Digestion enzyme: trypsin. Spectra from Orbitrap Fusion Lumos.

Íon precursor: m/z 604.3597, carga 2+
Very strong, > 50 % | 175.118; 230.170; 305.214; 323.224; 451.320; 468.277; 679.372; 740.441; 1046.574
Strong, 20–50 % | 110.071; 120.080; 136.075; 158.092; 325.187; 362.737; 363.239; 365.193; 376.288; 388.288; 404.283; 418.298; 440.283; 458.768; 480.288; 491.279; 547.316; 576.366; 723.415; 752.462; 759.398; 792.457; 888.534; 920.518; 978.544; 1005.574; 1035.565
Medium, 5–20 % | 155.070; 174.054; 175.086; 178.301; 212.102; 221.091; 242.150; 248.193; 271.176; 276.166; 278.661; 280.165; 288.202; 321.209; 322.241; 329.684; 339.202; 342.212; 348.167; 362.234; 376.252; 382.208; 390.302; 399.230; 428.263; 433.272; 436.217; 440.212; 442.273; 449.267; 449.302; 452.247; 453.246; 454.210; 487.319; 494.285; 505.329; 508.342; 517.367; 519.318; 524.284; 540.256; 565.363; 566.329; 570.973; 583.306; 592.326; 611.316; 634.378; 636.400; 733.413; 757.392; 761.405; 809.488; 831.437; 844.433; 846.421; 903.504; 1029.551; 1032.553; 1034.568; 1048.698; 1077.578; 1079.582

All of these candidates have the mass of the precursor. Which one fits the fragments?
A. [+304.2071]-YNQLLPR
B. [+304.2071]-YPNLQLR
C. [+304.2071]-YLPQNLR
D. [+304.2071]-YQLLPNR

[+304.2071]-YPNLQLR, labeled B. b and y ions matched in the spectrum: 3 for A, 7 for B, 5 for C and 3 for D.

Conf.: 95%
Labelled peaks: 136.075 = Y immonium, 158.092 = y1-NH3, 175.118 = y1, 271.176 = y2-NH3, 288.202 = y2, 305.214 = intact tag, 325.187 = internal-PNL, 399.230 = y3-NH3, 440.283 = a1, 453.246 = internal-PNLQ, 468.277 = b1, 547.316 = b2-H2O, 566.329 = internal-PNLQL, 679.372 = b3, 723.415 = y6-NH3, 740.441 = y6, 792.457 = b4, 920.518 = b5